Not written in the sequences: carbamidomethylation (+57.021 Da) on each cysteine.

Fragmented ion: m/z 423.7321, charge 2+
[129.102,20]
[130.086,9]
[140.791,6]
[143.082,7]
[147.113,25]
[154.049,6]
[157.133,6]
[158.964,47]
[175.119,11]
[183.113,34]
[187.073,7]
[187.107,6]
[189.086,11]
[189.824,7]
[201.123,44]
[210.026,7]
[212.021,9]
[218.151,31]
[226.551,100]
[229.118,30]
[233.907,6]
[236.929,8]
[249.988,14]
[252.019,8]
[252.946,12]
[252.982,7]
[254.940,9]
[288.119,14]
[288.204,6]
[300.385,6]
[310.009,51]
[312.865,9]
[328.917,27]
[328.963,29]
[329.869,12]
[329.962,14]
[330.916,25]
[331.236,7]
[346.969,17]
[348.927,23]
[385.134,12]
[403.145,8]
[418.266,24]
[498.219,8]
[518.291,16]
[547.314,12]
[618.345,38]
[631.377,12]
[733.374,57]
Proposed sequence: LDAESIAK [0.99]
Modifications: none
Calculated monoisotopic mass: 845.4494 Da
Mass error: +0.2 ppm
Explained intensity: 36%
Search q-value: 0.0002
Neutral mass: 845.450 Da
Residues whose order the peaks leave open: none
Explained peaks:
y1	147.113
y2	218.151
y3	331.236
y4	418.266
y5	547.314
y6	618.345
y7	733.374
b2	229.118
y1-H2O	129.102
y1-NH3	130.086
b5-H2O	498.219
a2	201.123
internal-AES	288.119
internal-DAES	403.145

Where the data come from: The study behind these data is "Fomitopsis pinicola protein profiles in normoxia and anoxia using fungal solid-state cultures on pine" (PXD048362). The specimen is from Fomitopsis pinicola. The enzyme used for digestion was trypsin. Source instrument: Orbitrap Exploris 480.